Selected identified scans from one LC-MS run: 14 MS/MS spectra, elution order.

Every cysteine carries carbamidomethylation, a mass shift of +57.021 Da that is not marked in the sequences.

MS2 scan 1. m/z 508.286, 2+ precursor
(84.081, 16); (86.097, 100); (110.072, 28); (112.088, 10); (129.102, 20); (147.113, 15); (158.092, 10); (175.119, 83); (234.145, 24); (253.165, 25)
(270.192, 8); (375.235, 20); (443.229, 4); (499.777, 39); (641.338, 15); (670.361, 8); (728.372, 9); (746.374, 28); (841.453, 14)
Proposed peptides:
  LRQNESLR | 0.98
Explained intensity: 77%
Bond coverage: 4 of 7
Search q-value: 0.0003
Protein match: Delta-aminolevulinic acid dehydratase (hemB, Q88IT6)
Measured neutral mass: 1014.557 Da
Marked peaks: 86.097 -> imm. L/I; 112.088 -> imm. R-NH3; 158.092 -> y1-NH3; 175.119 -> y1; 253.165 -> b2-NH3; 270.192 -> b2; 375.235 -> y3; 443.229 -> y7-NH3(2+); 499.777 -> prec-NH3(2+); 641.338 -> b5; 728.372 -> b6; 746.374 -> y6; 841.453 -> b7

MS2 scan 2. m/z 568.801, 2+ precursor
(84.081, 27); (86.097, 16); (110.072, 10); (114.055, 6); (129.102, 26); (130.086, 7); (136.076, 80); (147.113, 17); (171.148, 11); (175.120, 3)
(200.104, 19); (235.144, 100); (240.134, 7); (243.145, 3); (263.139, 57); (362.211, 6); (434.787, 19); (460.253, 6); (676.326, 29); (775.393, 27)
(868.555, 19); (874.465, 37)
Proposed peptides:
  YVVVTDAQNK | 0.99
Explained intensity: 83%
Bond coverage: 5 of 9
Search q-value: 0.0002
Protein match: Quaternary amine transport ATP-binding protein (yehX, Q88PI2)
Measured neutral mass: 1135.587 Da
Marked peaks: 84.081 -> imm. K-NH3; 129.102 -> y1-H2O; 130.086 -> y1-NH3; 136.076 -> imm. Y; 147.113 -> y1; 200.104 -> internal AQ; 235.144 -> a2; 243.145 -> y2-H2O; 263.139 -> b2; 362.211 -> b3; 460.253 -> y4; 676.326 -> y6; 775.393 -> y7; 874.465 -> y8

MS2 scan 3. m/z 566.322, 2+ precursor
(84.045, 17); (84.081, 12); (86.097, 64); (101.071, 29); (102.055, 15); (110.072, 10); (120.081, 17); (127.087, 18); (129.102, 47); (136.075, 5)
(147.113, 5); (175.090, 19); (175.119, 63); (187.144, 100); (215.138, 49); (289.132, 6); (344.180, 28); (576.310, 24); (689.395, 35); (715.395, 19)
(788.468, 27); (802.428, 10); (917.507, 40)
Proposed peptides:
  TLEVLSGEKR | 0.99
Explained intensity: 72%
Bond coverage: 5 of 9
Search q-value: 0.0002
Protein match: guanosine-3',5'-bis(diphosphate) 3'-diphosphatase (spoT, Q88C81)
Measured neutral mass: 1130.629 Da
Marked peaks: 84.045 -> imm. E-H2O; 84.081 -> imm. K-NH3; 86.097 -> imm. L/I; 102.055 -> imm. E; 175.119 -> y1; 187.144 -> a2; 215.138 -> b2; 344.180 -> b3; 576.310 -> y5; 689.395 -> y6; 788.468 -> y7; 917.507 -> y8

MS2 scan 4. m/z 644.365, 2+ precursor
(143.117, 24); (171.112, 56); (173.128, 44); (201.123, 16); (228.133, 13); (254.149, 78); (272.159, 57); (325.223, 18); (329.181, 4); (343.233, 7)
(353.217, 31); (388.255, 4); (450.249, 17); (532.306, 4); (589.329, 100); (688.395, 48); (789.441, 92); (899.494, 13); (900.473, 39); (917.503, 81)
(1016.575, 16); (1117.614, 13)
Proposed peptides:
  VATVQTVGGSGALK | 0.99
Explained intensity: 97%
Bond coverage: 8 of 13
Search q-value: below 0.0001
Protein match: Aminotransferase (amaC, Q88GX7)
Measured neutral mass: 1286.715 Da
Marked peaks: 143.117 -> a2; 171.112 -> b2; 173.128 -> internal TV-CO; 201.123 -> internal TV; 228.133 -> internal VQ; 254.149 -> b3-H2O; 272.159 -> b3; 329.181 -> internal TVQ; 353.217 -> b4-H2O; 388.255 -> y4; 450.249 -> y10-H2O(2+); 532.306 -> y6; 589.329 -> y7; 688.395 -> y8; 789.441 -> y9; 899.494 -> y10-H2O; 900.473 -> b10; 917.503 -> y10; 1016.575 -> y11; 1117.614 -> y12

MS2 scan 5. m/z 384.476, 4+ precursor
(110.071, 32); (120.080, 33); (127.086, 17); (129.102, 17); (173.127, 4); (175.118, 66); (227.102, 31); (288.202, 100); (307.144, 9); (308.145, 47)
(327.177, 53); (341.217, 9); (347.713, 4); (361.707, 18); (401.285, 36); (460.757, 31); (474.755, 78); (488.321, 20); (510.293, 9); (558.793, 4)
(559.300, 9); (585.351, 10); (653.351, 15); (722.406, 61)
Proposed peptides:
  ARPFIHPEVSLLR | 0.99
Explained intensity: 69%
Bond coverage: 7 of 12
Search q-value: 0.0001
Protein match: Tetratricopeptide repeat protein (PP_1363, Q88N53)
Measured neutral mass: 1533.875 Da
Marked peaks: 110.071 -> imm. H; 120.080 -> imm. F; 175.118 -> y1; 227.102 -> internal PE; 288.202 -> y2; 361.707 -> b6(2+); 401.285 -> y3; 474.755 -> b8(2+); 488.321 -> y4; 558.793 -> b10-H2O(2+); 585.351 -> b5; 722.406 -> b6

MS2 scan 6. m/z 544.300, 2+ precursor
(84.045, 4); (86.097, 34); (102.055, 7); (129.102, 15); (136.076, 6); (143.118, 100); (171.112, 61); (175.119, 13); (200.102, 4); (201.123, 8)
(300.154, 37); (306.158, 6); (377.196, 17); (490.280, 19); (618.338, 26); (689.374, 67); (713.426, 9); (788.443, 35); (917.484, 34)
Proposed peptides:
  GIEVAQIAMR | 0.99
Explained intensity: 92%
Bond coverage: 8 of 9
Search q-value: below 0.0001
Protein match: Homoserine dehydrogenase (hom, Q88MU8)
Measured neutral mass: 1086.585 Da
Marked peaks: 84.045 -> imm. E-H2O; 86.097 -> imm. L/I; 102.055 -> imm. E; 143.118 -> a2; 171.112 -> b2; 175.119 -> y1; 200.102 -> internal AQ; 300.154 -> b3; 306.158 -> y2; 377.196 -> y3; 490.280 -> y4; 618.338 -> y5; 689.374 -> y6; 788.443 -> y7; 917.484 -> y8

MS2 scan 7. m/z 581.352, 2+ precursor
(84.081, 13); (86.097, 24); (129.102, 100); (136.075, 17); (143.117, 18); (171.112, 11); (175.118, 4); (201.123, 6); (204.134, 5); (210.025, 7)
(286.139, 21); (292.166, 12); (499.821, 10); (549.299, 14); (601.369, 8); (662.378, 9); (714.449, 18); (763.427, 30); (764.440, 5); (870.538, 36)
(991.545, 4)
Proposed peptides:
  YKGVLGINIGK | 0.99
Explained intensity: 66%
Bond coverage: 5 of 10
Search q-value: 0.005
Protein match: Dihydroorotate dehydrogenase (quinone) (pyrD, Q88L40)
Measured neutral mass: 1160.689 Da
Marked peaks: 84.081 -> imm. K-NH3; 86.097 -> imm. L/I; 129.102 -> y1-H2O; 136.075 -> imm. Y; 204.134 -> y2; 292.166 -> b2; 499.821 -> y10(2+); 601.369 -> y6; 714.449 -> y7; 870.538 -> y9
Apparently also in the isolation window: GLDITLTTTAR (2+), giving 171.112 -> b2; 175.118 -> y1; 286.139 -> b3; 549.299 -> y5; 662.378 -> y6; 763.427 -> y7; 991.545 -> y9

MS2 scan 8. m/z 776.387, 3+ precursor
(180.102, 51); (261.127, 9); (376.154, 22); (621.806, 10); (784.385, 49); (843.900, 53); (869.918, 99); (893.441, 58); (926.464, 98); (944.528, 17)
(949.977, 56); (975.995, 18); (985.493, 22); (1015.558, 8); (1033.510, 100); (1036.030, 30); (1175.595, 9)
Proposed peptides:
  AGQTALVTDASHCAGPAFVQLGR | 0.90
  IM(ox)DVLGNPIDEAGPIGEEERR picked at isotope +1 | 0.05
Explained intensity: 36%
Bond coverage: 8 of 22
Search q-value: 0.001
Protein match: Alcohol dehydrogenase, zinc-containing (PP_2827, Q88J22)
Measured neutral mass: 2326.139 Da
Marked peaks for the first candidate: 843.900 -> y16(2+); 893.441 -> y17(2+); 944.528 -> y9; 949.977 -> y18(2+); 985.493 -> y19(2+); 1015.558 -> y10; 1036.030 -> y20(2+); 1175.595 -> y11

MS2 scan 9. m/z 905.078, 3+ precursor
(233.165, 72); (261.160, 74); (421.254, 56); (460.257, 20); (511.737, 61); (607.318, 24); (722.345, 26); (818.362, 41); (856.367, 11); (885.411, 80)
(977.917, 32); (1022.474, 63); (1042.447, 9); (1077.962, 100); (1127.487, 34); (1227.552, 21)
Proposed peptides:
  FLAQVAEKDAGDDEAMHYDADFVR | 0.90
Explained intensity: 97%
Bond coverage: 11 of 23
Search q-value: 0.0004
Protein match: Lysine--tRNA ligase (lysS, Q88MS3)
Measured neutral mass: 2712.212 Da
Marked peaks: 233.165 -> a2; 261.160 -> b2; 421.254 -> y3; 460.257 -> b4; 511.737 -> y8(2+); 607.318 -> y5; 722.345 -> y6; 818.362 -> y22(3+); 856.367 -> y15(2+); 885.411 -> y7; 977.917 -> y17(2+); 1022.474 -> y8; 1042.447 -> y18(2+); 1077.962 -> y19(2+); 1127.487 -> y20(2+)

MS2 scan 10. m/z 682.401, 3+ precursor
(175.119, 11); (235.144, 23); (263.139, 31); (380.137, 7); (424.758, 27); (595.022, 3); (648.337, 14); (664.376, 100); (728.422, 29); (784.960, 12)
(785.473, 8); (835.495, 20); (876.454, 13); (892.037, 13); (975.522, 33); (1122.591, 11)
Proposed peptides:
  VYLTLKPAPVDTGIVFRR | 0.90
Explained intensity: 76%
Bond coverage: 7 of 17
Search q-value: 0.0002
Protein match: UDP-3-O-acyl-N-acetylglucosamine deacetylase (lpxC, Q88N71)
Measured neutral mass: 2044.181 Da
Marked peaks: 175.119 -> y1; 235.144 -> a2; 263.139 -> b2; 424.758 -> y7(2+); 595.022 -> y16(3+); 664.376 -> y12(2+); 728.422 -> y13(2+); 784.960 -> y14(2+); 835.495 -> y15(2+); 892.037 -> y16(2+)

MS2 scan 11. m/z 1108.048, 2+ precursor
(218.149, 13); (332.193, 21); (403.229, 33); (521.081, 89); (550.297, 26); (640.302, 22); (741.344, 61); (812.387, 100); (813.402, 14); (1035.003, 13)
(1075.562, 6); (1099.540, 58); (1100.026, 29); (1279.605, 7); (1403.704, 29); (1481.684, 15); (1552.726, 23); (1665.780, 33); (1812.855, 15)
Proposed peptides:
  (pyro)-QRETATAAPANNAMAALFANAK | 0.90
Explained intensity: 77%
Bond coverage: 10 of 21
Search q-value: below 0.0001
Protein match: Transcriptional accessory protein (yhgF, Q88R88)
Measured neutral mass: 2214.081 Da
Marked peaks: 218.149 -> y2; 332.193 -> y3; 403.229 -> y4; 550.297 -> y5; 640.302 -> b13(2+); 741.344 -> b7; 812.387 -> b8; 1035.003 -> b21(2+); 1099.540 -> prec-NH3(2+); 1279.605 -> b13; 1403.704 -> y14; 1481.684 -> b15; 1552.726 -> b16; 1665.780 -> b17; 1812.855 -> b18

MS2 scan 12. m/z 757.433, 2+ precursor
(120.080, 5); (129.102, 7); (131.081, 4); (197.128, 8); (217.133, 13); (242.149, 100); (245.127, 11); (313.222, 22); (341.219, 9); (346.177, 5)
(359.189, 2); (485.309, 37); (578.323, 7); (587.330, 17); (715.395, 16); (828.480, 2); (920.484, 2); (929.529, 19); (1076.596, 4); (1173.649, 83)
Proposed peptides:
  AGLVPFTITEPQLK | 0.99
Explained intensity: 98%
Bond coverage: 7 of 13
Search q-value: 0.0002
Protein match: Oxidoreductase with FAD/NAD(P)-binding domain (yhiN, Q88D74)
Measured neutral mass: 1512.851 Da
Marked peaks: 120.080 -> imm. F; 129.102 -> y1-H2O; 197.128 -> internal VP; 217.133 -> internal PF-CO; 242.149 -> b3; 245.127 -> internal PF; 313.222 -> a4; 341.219 -> b4; 346.177 -> internal PFT; 485.309 -> y4; 578.323 -> y10-H2O(2+); 587.330 -> y10(2+); 715.395 -> y6; 828.480 -> y7; 929.529 -> y8; 1076.596 -> y9; 1173.649 -> y10

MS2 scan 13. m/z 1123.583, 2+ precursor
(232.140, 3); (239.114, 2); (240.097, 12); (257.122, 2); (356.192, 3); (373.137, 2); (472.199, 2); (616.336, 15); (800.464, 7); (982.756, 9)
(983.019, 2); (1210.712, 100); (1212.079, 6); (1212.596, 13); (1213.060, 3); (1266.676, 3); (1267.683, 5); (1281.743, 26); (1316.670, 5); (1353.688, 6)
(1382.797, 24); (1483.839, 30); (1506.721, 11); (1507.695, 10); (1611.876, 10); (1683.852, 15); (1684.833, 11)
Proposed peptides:
  VDEQYQTTAPSILAIGDVIGR | 0.90
Explained intensity: 64%
Bond coverage: 9 of 20
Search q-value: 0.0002
Protein match: Glutathione reductase (gor, Q88GA5)
Measured neutral mass: 2245.151 Da
Marked peaks: 232.140 -> y2; 472.199 -> b4; 616.336 -> y6; 800.464 -> y8; 1210.712 -> y12; 1281.743 -> y13; 1382.797 -> y14; 1483.839 -> y15; 1611.876 -> y16

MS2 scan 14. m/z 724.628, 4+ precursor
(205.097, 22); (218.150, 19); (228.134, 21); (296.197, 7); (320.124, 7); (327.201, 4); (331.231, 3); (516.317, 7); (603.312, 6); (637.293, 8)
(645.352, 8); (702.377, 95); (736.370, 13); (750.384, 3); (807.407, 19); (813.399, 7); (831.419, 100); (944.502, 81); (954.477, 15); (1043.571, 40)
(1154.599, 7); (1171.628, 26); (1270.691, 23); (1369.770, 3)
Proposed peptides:
  GFFGDLVAFMTSGPVVVQVLEGENAIAK | 0.99
Explained intensity: 98%
Bond coverage: 16 of 27
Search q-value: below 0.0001
Protein match: Nucleoside diphosphate kinase (ndk, Q88PK1)
Measured neutral mass: 2894.483 Da
Marked peaks: 205.097 -> b2; 218.150 -> y2; 228.134 -> internal VQ; 296.197 -> internal PVV; 320.124 -> internal FGD; 327.201 -> internal VVQ; 331.231 -> y3; 516.317 -> y5; 637.293 -> b6; 645.352 -> y6; 702.377 -> y7; 736.370 -> b7; 807.407 -> b8; 813.399 -> y8-H2O; 831.419 -> y8; 944.502 -> y9; 954.477 -> b9; 1043.571 -> y10; 1154.599 -> y11-NH3; 1171.628 -> y11; 1270.691 -> y12; 1369.770 -> y13

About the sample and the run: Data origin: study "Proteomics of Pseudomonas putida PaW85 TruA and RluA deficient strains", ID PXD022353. Species: Pseudomonas putida KT2440. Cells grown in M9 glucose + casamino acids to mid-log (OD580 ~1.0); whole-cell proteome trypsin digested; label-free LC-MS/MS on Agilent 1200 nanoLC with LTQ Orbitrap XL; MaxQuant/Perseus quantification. Experimental condition: strain: PaW85 (KT2440 isogenic); material: whole cells; genotype: wild type; medium: M9 glucose + casamino acids; time: mid-log phase. Protease for the digest: trypsin. Data were collected on LTQ Orbitrap XL.